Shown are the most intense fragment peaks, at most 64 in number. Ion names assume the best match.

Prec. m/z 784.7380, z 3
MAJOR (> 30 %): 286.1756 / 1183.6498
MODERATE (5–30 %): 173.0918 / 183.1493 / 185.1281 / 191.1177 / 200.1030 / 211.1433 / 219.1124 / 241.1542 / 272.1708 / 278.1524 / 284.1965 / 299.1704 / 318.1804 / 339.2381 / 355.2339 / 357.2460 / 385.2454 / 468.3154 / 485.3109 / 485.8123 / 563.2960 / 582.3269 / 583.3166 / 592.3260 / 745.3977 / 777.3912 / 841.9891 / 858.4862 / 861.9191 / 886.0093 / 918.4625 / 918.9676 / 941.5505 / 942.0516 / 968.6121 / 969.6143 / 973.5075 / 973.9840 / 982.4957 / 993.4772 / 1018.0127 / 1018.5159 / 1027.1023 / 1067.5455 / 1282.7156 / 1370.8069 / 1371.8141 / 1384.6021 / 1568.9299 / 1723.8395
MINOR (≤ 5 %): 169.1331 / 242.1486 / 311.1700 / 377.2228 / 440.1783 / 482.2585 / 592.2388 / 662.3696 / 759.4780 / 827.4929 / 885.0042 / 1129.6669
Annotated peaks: 278.15 = y2, 377.22 = y3, 563.30 = y4, 662.37 = y5, 777.39 = y6, 993.48 = y8, 1384.60 = y11, 861.92 = y14 2+, 918.46 = y15 2+, 982.50 = y16 2+, 1018.01 = y17 2+, 1067.55 = y18 2+, 219.11 = b2, 318.18 = b3, 973.98 = y16-NH3 2+, 191.12 = a2, 299.17 = VAQ internal, 339.24 = PLK internal, 918.97 = y15 2+ iso1, 1018.52 = y17 2+ iso1
Ranking:
- AFVAQLPLKEDFSEDVWVMK (confidence 99%)
Bonds covered: 12 of 19 | From protein: Importin N-terminal domain-containing protein (NEZAVI_LOCUS1864, A0A9P0H2X1) | Protein's organism: Nezara viridula | Neutral mass: 2351.192 Da | Residues whose order the peaks leave open: A1-F2, P7-K9, E10-F12, S13-E14, M19-K20

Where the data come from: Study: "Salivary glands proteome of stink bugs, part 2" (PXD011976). The sample under study is from Nezara viridula. Protease for the digest: trypsin. Measurements were performed with Q Exactive Plus as the instrument.